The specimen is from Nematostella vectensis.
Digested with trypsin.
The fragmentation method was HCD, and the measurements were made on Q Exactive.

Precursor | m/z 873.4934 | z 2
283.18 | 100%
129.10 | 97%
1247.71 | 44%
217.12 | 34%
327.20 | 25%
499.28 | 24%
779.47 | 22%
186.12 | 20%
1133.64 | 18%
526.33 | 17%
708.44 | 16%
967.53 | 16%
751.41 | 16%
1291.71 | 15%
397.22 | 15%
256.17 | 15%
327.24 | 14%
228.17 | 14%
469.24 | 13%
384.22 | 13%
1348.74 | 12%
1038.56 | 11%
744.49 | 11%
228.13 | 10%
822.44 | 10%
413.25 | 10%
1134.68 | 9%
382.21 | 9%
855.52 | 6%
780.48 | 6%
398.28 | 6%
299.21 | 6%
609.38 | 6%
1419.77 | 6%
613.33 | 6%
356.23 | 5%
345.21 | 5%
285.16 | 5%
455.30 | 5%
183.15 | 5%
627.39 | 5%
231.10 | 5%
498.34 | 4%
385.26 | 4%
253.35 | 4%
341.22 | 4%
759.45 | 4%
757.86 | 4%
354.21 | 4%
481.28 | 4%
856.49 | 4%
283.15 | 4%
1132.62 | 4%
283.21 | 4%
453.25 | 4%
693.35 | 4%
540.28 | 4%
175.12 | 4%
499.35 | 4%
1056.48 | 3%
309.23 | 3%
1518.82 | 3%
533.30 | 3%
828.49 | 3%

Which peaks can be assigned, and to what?
int GK 186.12 | y2 217.12 | int VAG 228.13 | b2 228.17 | int PGK 283.18 | int KVA 299.21 | b3-18 309.23 | y3-18 327.20 | b3 327.24 | y3 345.21 | int KVAG 356.23 | y4-18 384.22 | int NPGK 397.22 | b4 398.28 | b5 455.30 | int PTGVN 469.24 | y5-18 481.28 | y5 499.28 | b7 609.38 | y6 613.33 | b8 708.44 | y8-18 751.41 | b9 779.47 | y10 967.53 | y11 1038.56 | b14 1247.71 | y14 1291.71 | y15 1348.74 | y16 1419.77 | y17 1518.82

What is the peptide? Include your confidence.
VKVAGPGVAPTGVNPGKPT [90%]

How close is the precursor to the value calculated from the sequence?
Calculation gives m/z 873.4991, hence an error of -6.5 ppm.

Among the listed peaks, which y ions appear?
y2, y3, y5, y6, y10, y11, y14, y15, y16 and y17.

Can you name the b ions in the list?
b2, b3, b4, b5, b7, b8, b9 and b14.